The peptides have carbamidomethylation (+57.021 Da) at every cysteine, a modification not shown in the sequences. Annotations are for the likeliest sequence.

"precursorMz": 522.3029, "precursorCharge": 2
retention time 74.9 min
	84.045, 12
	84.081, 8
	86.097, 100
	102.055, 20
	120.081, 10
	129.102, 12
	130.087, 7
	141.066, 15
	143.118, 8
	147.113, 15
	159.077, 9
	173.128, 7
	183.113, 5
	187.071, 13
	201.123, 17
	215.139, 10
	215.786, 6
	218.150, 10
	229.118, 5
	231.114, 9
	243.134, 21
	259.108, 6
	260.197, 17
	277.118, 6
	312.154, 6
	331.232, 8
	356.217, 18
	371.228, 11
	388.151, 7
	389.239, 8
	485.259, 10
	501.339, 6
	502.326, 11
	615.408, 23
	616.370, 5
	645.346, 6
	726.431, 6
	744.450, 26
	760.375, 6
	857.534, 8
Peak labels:
147.11: y1
260.20: y2
389.24: y3
502.33: y4
615.41: y5
744.45: y6
857.53: y7
187.07: b2
129.10: y1-H2O
130.09: y1-NH3
371.23: y3-H2O
159.08: a2
201.12: int DI-CO
215.14: int IE-CO
229.12: int DI
243.13: int IE
356.22: int IEL
485.26: int ELLE
84.05: imm E-H2O
84.08: imm K-NH3
86.10: imm L/I
102.06: imm E
Candidate peptides:
1. ADIELLEIK (confident, 99%)
Modified residues: none; Calculated monoisotopic mass: 1042.5910 Da; Bonds covered: 7 of 8; Source protein: NAD(P)H-dependent oxidoreductase (IGS65_002800, A0AAX1K3X4); Position in protein: 31-39; Organism: Streptococcus mutans

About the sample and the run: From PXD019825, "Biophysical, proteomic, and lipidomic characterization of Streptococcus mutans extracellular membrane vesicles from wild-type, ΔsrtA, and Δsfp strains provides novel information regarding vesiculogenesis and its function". Sample: Streptococcus mutans serotype C. Sample details: material: cytoplasmic membrane; medium: Terleckyj defined medium; genotype: sfp deletion. Proteolytic enzyme: trypsin. Spectra were acquired on Q Exactive HF.